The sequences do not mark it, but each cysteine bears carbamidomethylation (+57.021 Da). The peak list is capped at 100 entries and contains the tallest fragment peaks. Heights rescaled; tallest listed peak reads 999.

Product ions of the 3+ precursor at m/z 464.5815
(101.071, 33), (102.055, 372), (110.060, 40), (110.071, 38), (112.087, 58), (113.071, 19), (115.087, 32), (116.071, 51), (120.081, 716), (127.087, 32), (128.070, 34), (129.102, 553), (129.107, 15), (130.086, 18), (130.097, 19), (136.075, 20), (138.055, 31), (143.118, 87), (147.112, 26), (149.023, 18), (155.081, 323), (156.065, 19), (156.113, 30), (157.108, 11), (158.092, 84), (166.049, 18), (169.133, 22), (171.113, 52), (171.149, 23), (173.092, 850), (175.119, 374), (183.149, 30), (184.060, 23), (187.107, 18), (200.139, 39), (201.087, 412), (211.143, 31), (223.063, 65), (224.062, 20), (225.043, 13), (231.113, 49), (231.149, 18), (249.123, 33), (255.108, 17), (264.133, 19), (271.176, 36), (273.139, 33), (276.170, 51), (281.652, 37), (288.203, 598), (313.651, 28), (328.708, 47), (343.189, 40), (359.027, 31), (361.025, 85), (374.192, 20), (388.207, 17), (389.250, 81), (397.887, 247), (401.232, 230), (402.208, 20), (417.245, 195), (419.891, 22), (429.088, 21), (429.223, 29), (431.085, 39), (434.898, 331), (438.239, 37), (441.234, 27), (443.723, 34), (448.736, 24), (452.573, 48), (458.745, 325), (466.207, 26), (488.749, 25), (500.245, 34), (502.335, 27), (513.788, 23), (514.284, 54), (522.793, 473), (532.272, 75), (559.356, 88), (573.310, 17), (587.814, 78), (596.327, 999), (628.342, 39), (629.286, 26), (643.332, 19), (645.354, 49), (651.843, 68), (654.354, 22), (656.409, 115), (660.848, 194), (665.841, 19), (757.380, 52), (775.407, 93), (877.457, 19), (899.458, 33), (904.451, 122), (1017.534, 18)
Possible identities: {"AEFKDRIDELR": "99%"}
Calculated monoisotopic mass: 1390.7205 Da | Explained intensity: 64% | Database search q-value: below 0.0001 | Protein: Chaperone protein skp (VSAL_I2418, B6EK48) | Position in protein: 56-66 | Protein's organism: Aliivibrio salmonicida | Precursor neutral mass: 1390.723 Da | Stretches of unproven order: none
Assigned peaks:
m/z 596.33: y9 2+
m/z 173.09: a2
m/z 120.08: imm(F)
m/z 288.20: y2
m/z 522.79: y8 2+
m/z 201.09: b2
m/z 175.12: y1
m/z 102.06: imm(E)
m/z 458.75: y7 2+
m/z 397.89: y9 3+
m/z 401.23: y6 2+
m/z 417.25: y3
m/z 660.85: y10 2+
m/z 158.09: y1-NH3
m/z 587.81: y9-NH3 2+
m/z 532.27: y4
m/z 651.84: y10-H2O 2+
m/z 112.09: imm(R-NH3)
m/z 514.28: y8-NH3 2+
m/z 645.35: y5
m/z 271.18: y2-NH3
m/z 500.25: internal DRID
m/z 899.46: y7-NH3
m/z 513.79: y8-H2O 2+
m/z 374.19: b6 2+
m/z 157.11: y1-H2O
Likely also present: FKGEM[Oxidation]QPGITLR, 3+, precursor 464.92. Ions: b2 276.17, y3 389.25, y4 502.34, y5 559.36, y6 656.41

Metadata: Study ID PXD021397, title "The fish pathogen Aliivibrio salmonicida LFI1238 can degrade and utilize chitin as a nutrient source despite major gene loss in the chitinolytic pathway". Sampled organism(s): Aliivibrio salmonicida LFI1238. Sample conditions: strain: LFI1238; medium: minimal medium with 1% beta-chitin as sole carbon source; time: mid-exponential phase. The digesting enzyme was trypsin. Tandem mass spectra were obtained on Q Exactive by means of HCD fragmentation.